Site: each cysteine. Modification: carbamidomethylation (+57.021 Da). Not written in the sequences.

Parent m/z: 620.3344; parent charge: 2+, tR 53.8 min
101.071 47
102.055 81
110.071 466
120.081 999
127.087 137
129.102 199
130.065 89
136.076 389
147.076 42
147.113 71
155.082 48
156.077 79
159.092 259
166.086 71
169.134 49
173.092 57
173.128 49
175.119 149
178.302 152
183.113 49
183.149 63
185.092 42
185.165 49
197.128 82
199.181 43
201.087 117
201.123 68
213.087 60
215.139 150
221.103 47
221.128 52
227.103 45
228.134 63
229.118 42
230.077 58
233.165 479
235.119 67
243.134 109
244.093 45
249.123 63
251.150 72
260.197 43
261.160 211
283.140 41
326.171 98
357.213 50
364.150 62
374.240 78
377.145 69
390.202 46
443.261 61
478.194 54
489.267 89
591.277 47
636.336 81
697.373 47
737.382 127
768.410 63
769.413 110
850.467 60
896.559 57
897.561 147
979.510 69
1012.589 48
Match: FLEITFDNLK
Estimated probability: 0.99
Mass error: -0.4 ppm
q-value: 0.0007
Protein: Alcohol acetyltransferase (O3P69_013112, A0AAW0U1R3)
Residues: 448-457
Residues whose order the peaks leave open: F1-L2
Fragment matches:
| m/z | ion |
|---|---|
| 147.11 | y1 |
| 260.20 | y2 |
| 374.24 | y3 |
| 489.27 | y4 |
| 636.34 | y5 |
| 737.38 | y6 |
| 850.47 | y7 |
| 979.51 | y8 |
| 261.16 | b2 |
| 390.20 | b3 |
| 129.10 | y1-H2O |
| 357.21 | y3-NH3 |
| 233.17 | a2 |
| 364.15 | internal TFD |
| 377.15 | internal FDN |
| 478.19 | internal TFDN |
| 102.06 | Imm-E |
| 120.08 | Imm-F |

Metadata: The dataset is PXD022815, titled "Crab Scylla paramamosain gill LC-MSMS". The sample under study is from Scylla paramamosain. Proteins were subjected to digestion with trypsin. Fragmentation: HCD; instrument: Orbitrap Fusion Lumos.